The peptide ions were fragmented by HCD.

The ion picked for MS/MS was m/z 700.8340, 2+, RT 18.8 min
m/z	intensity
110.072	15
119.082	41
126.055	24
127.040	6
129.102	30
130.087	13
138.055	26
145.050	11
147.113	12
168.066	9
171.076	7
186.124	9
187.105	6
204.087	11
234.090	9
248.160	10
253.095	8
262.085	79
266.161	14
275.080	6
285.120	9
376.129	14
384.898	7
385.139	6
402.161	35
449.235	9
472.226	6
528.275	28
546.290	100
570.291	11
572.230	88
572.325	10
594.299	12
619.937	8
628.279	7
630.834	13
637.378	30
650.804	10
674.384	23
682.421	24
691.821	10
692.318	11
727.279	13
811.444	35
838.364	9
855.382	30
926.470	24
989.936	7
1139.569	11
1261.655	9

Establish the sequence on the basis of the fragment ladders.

The precursor ion at m/z 700.8340 carries charge 2+, so its neutral mass is 1399.653 Da.

y series from the C-terminal end, starting value H2O + H+ (19.018):
y1 147.113: +128.095 = K
y2 248.160: +101.047 = T
y4 449.235: +201.075 = tentatively N + S, order unknown
y5 546.290: +97.055 = P
y6 674.384: +128.094 = K
y7 811.444: +137.060 = H
y8 926.470: +115.026 = a mass that would fit D
y10 1139.569: +213.099 = tentatively N + V, order unknown
The gap from the last y ion to the whole peptide (MH+) is 261.09, which corresponds to tentatively C(+57.02) + T, or F + N, or M(+15.99) + N, order unknown

The b series goes from the N-terminus, and its starting value is a proton (1.007):
b2 262.085: +261.078 = tentatively C(+57.02) + T, or M(+15.99) + N, order unknown
b3 376.129: +114.044 = N
b ion 727.279: +351.150 = unidentified residues
b ion 855.382: +128.103 = K

Across the two ladders, b 376.129 to the complement of y 926.470: 99.07 = V

Result: [gap 261.078]NV[gap 115.026]HKP[gap 201.075]TK, incomplete where a mass is shown.

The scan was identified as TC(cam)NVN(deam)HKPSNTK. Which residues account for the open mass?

261.078 Da is TC(cam), whose residues add up to 261.078.
115.026 Da is N(deam), whose residues add up to 115.027.
201.075 Da is SN, whose residues add up to 201.075.
Whole peptide: calculated 1399.651 Da, measured 1399.653.

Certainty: 0.99
Peak labels: 147.113 [y1] | 248.160 [y2] | 449.235 [y4] | 546.290 [y5] | 674.384 [y6] | 811.444 [y7] | 926.470 [y8] | 1139.569 [y10] | 570.291 [y10 2+] | 262.085 [b2] | 376.129 [b3] | 727.279 [b6] | 855.382 [b7] | 129.102 [y1-H2O] | 130.087 [y1-NH3] | 528.275 [y5-H2O] | 234.090 [a2] | 691.821 [prec-H2O 2+] | 692.318 [prec-NH3 2+] | 253.095 [int(N(deam)H)] | 266.161 [int(HK)] | 275.080 [int(C(cam)N)] | 110.072 [imm(H)]